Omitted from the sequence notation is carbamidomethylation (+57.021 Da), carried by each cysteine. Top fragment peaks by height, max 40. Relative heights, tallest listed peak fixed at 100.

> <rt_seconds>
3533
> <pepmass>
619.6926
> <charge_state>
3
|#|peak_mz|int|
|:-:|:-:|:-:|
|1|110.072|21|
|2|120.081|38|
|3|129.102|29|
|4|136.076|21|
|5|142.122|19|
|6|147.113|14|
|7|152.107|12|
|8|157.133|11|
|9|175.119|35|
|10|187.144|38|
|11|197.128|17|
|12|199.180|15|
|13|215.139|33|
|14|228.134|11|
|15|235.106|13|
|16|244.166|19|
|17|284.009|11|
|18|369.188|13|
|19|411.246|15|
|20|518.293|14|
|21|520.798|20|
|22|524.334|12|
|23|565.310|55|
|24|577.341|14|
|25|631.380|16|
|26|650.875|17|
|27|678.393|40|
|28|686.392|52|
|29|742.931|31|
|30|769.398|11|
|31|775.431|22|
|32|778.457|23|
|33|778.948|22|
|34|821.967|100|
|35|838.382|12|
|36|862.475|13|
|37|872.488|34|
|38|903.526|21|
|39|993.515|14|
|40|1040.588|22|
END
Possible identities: {"LTSAIAFLHKNHIVHR": "99%"}
PTMs: none
Share of listed intensity explained: 59%
Bond coverage: 13 of 15
Source protein: Serine/threonine-protein kinase 35 (STK35, Q8TDR2)
Position in protein: 344-359
Taxon: Homo sapiens
Neutral mass: 1856.056 Da
Stretches of unproven order: N11-H12, V14-H15
Annotated peaks:
110.07 → imm. H
120.08 → imm. F
175.12 → y_1
187.14 → a_2
197.13 → b_2-H2O
215.14 → b_2
411.25 → y_3
520.80 → y_8++
524.33 → y_4
577.34 → y_9++
650.88 → y_10++
686.39 → y_11++
742.93 → y_12++
775.43 → y_6
778.46 → y_13++
821.97 → y_14++
872.49 → y_15++
903.53 → y_7
1040.59 → y_8

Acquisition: Species of origin: Homo sapiens. Fragmentation technique: HCD.